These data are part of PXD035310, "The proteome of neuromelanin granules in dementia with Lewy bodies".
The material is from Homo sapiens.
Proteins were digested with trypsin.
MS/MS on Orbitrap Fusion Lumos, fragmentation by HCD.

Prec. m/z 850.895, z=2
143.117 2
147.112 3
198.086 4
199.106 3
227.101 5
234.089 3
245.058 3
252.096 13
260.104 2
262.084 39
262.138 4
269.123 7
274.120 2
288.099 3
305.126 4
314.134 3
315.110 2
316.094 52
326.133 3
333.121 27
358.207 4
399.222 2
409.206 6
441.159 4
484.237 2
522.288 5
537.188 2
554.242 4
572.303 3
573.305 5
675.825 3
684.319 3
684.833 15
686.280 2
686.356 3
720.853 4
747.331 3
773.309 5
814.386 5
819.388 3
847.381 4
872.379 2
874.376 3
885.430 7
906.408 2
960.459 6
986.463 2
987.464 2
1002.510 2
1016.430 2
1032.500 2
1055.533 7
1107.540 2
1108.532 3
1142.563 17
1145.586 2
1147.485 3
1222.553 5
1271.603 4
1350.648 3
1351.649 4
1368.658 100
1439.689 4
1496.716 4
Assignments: 147.11 y1 | 198.09 b2-CH4SO | 199.11 internal PE-CO | 227.10 internal PE | 234.09 a2 | 262.08 b2 | 262.14 y2 | 269.12 b3-CH4SO | 305.13 a3 | 314.13 internal PES | 315.11 b3-H2O | 333.12 b3 | 409.21 y3 | 484.24 internal PESGL | 522.29 y4 | 675.83 y12-H2O++ | 684.83 y12++ | 814.39 y6 | 885.43 y7 | 1016.43 b10 | 1055.53 y9 | 1142.56 y10 | 1271.60 y11 | 1350.65 y12-H2O | 1351.65 y12-H2O M+1 | 1368.66 y12 | 1439.69 y13 | 1496.72 y14
Best match: (+57.02)-M(+15.99)GAPESGLAEYLFDK, 90%
Modifications: carbamidomethylation on the N-terminus and oxidation on M1
Chemical formula: C75H113N17O26S
Monoisotopic mass: 1699.7763 Da
Intensity explained: 64%
Bond coverage: 13 of 14
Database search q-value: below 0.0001
Neutral mass: 1699.775 Da